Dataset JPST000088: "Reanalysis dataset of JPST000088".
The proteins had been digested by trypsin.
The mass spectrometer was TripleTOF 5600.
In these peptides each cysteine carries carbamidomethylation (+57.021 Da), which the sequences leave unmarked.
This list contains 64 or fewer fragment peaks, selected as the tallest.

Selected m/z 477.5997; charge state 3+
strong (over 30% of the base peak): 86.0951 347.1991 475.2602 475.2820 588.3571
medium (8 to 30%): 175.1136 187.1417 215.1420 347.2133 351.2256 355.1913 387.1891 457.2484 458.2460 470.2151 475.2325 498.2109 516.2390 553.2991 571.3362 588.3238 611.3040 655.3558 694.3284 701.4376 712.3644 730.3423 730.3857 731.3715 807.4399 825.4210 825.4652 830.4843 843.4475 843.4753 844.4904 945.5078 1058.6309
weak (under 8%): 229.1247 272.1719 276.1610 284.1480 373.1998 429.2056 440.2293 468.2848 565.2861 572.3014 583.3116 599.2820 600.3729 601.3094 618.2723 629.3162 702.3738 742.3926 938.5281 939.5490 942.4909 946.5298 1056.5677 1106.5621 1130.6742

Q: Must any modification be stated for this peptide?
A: The answer is no.

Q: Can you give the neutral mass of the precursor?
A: The value is 1429.777 Da, the product of (m/z − 1.00728) and 3.

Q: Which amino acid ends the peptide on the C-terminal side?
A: Residue: arginine (R).

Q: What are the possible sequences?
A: LTSALDELLQATR (0.99)

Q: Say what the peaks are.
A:
- y3, 347.20
- y4, 475.26
- y5, 588.36
- y6, 701.44
- y6++, 351.23
- y7, 830.48
- y8, 945.51
- b2, 215.14
- b6, 601.31
- b8, 843.45
- y4-H2O, 457.25
- y4-NH3, 458.25
- y5-NH3, 571.34
- b4-H2O, 355.19
- b5-H2O, 468.28
- b6-H2O, 583.31
- b7-H2O, 712.36
- b8-H2O, 825.42
- b9-H2O, 938.53
- a2, 187.14
- internal SALD, 387.19
- immonium L/I, 86.10

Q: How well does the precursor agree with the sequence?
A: That is an error of -0.3 ppm, since the calculated m/z is 477.5998.

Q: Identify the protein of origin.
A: Pentraxin-related protein PTX3 (PTX3, P26022), residues 113 to 125.

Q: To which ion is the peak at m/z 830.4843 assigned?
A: For m/z 830.4843, the assignment is y7: the last 7 residues (ELLQATR), charge 1+.